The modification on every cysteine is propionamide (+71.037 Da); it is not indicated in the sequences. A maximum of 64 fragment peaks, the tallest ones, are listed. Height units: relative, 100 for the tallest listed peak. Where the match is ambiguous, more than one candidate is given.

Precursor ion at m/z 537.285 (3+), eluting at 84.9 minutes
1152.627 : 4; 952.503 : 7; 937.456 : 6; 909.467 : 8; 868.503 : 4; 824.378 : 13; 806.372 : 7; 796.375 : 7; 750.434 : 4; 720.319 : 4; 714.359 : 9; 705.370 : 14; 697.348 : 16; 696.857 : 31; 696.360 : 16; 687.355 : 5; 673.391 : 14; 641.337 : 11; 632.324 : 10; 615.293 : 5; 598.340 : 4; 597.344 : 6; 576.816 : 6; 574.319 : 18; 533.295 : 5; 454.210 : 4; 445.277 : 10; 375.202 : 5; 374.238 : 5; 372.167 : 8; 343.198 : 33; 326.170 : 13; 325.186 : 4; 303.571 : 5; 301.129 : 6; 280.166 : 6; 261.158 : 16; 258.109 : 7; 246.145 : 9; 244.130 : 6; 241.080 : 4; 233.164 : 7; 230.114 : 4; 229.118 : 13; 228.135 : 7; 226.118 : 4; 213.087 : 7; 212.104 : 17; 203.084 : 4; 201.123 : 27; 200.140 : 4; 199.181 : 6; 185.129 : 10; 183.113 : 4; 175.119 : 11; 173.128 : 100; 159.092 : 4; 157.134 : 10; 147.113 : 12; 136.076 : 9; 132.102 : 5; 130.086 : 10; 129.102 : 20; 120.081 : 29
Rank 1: no peptide assigned
Observed mass: 1608.833 Da

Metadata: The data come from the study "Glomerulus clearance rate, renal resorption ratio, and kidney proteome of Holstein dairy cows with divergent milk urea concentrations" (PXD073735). The sample material stems from Bos taurus. Experimental condition: strain: German Holstein; material: kidney cortex and medulla; medium: total mixed ration, 15% crude protein. Digestion: trypsin. Spectrometer: Q Exactive HF.